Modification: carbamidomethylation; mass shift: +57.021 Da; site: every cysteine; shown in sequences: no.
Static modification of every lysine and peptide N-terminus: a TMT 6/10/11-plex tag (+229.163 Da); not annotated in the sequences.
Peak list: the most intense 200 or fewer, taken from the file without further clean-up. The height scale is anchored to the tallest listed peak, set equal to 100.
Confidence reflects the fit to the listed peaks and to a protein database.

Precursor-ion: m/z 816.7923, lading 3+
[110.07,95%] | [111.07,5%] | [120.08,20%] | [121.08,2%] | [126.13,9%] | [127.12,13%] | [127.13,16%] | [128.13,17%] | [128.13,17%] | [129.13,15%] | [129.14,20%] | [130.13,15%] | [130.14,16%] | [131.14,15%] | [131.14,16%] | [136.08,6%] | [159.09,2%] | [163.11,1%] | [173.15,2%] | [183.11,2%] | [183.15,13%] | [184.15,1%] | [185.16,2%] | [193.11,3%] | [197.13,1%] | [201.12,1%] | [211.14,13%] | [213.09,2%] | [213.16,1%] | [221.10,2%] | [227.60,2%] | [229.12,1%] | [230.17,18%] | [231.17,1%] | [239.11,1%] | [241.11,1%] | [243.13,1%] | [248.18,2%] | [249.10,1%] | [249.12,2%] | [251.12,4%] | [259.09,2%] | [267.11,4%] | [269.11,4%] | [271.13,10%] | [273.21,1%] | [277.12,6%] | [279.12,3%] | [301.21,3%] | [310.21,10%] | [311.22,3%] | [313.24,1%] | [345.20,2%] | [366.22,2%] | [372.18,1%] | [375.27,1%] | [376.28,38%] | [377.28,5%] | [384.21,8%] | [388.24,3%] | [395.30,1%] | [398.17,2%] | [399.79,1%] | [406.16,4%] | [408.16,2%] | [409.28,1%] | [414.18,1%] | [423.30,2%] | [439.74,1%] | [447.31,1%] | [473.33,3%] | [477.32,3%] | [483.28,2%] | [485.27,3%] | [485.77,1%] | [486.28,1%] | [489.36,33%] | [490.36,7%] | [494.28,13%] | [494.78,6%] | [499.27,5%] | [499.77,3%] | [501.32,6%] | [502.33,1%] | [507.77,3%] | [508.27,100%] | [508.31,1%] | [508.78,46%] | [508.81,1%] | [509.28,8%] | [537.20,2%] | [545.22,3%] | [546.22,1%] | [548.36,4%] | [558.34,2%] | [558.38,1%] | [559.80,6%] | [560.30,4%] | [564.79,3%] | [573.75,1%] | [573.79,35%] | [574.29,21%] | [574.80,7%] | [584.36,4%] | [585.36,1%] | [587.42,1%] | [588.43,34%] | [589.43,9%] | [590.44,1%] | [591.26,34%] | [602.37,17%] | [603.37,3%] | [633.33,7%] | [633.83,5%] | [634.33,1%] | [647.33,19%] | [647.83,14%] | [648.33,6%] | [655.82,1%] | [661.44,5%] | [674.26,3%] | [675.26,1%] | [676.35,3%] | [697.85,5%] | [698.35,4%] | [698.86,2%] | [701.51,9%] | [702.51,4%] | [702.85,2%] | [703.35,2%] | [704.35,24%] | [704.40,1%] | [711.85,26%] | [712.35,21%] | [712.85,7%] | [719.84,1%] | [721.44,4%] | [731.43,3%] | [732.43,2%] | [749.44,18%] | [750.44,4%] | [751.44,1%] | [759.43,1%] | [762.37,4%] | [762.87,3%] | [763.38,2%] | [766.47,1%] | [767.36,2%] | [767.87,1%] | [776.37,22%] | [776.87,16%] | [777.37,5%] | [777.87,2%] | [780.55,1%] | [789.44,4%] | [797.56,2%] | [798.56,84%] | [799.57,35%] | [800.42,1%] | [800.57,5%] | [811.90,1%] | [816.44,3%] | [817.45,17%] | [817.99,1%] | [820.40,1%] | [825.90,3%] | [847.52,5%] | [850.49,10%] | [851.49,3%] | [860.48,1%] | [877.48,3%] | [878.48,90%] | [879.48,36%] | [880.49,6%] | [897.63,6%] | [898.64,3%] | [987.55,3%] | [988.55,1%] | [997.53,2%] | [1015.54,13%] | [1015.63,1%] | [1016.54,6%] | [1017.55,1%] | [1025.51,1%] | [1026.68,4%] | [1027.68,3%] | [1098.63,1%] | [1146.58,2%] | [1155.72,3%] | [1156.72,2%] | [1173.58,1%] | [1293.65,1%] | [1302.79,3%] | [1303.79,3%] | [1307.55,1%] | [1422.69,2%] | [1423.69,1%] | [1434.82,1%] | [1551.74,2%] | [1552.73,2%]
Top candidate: ASITFEHMFEEVPIVIK
ID confidence: 99%
Alternative assignments: none in contention
Elemental formula: C109[13C]8H184N22[15N]2O30S
Precursor error: +0.4 ppm
Bond coverage: 16 of 16
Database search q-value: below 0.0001
Taxon: Mus musculus
Fragment assignments: imm. H 110.07, imm. H M+1 111.07, imm. F 120.08, imm. F M+1 121.08, reporter ion 126.13, reporter ion 127.12, reporter ion 127.13, reporter ion 128.13, reporter ion 128.13, reporter ion 129.13, reporter ion 129.14, reporter ion 130.13, reporter ion 130.14, reporter ion 131.14, reporter ion 131.14, int(SI-H2O) 183.11, int(PI-CO) 183.15, int(PI-CO) M+1 184.15, int(IV-CO) 185.16, int(VP) 197.13, int(SI) 201.12, int(PI) 211.14, int(IV) 213.16, int(EV) 229.12, tag ion 230.17, tag ion M+1 231.17, int(EH-CO) 239.11, int(HM-CO) 241.11, int(EH-H2O) 249.10, int(TF) 249.12, int(MF-CO) 251.12, int(EE) 259.09, int(EH) 267.11, int(HM) 269.11, a1 273.21, int(FE) 277.12, int(MF) 279.12, b1 301.21, int(VPI) 310.21, int(VPI) M+1 311.22, y1 376.28, y1 M+1 377.28, b2 388.24, y5(2+) 399.79, int(FEE) 406.16, int(MFE) 408.16, int(VPIV) 409.28, int(FEH) 414.18, int(PIVI) 423.30, a3 473.33, y2 489.36, y2 M+1 490.36, b7-H2O(2+) 499.27, b7-H2O(2+) M+1 499.77, b3 501.32, b3 M+1 502.33, b7(2+) 508.27, b7(2+) M+1 508.78, b7(2+) M+2 509.28, int(MFEE) 537.20, int(FEHM) 545.22, int(FEHM) M+1 546.22, b8-H2O(2+) 564.79, b8(2+) 573.79, b8(2+) M+1 574.29, b8(2+) M+2 574.80, b4-H2O 584.36, b4-H2O M+1 585.36, y3 588.43, y3 M+1 589.43, y3 M+2 590.44, b4 602.37, b4 M+1 603.37, b9(2+) 647.33, b9(2+) M+1 647.83, b9(2+) M+2 648.33, y4 701.51, y4 M+1 702.51, b10(2+) 711.85, b10(2+) M+1 712.35, b10(2+) M+2 712.85, a5 721.44, b5-H2O 731.43, b5-H2O M+1 732.43, b5 749.44, b5 M+1 750.44, b11-H2O(2+) 767.36, b11-H2O(2+) M+1 767.87, b11(2+) 776.37, b11(2+) M+1 776.87, b11(2+) M+2 777.37, b11(2+) M+3 777.87, y5 798.56, y5 M+1 799.57, y5 M+2 800.57, b12(2+) 825.90, a6 850.49, a6 M+1 851.49, b6-H2O 860.48, b6 878.48, b6 M+1 879.48, b6 M+2 880.49, y6 897.63, y6 M+1 898.64, a7 987.55, a7 M+1 988.55, b7-H2O 997.53, b7 1015.54, b7 M+1 1016.54, b7 M+2 1017.55, y7 1026.68, y7 M+1 1027.68, b8 1146.58, y8 1155.72, y8 M+1 1156.72, b9 1293.65, y9 1302.79, y9 M+1 1303.79, b10 1422.69, b10 M+1 1423.69, b11 1551.74, b11 M+1 1552.73

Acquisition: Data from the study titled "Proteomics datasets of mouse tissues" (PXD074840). Origin (species): Mus musculus. Conditions of this sample: strain: C57BL/6N; sex: male and female mixed in TMT set. enzyme=trypsin. Peptides were fragmented with HCD and the spectra were recorded on Orbitrap Exploris 240.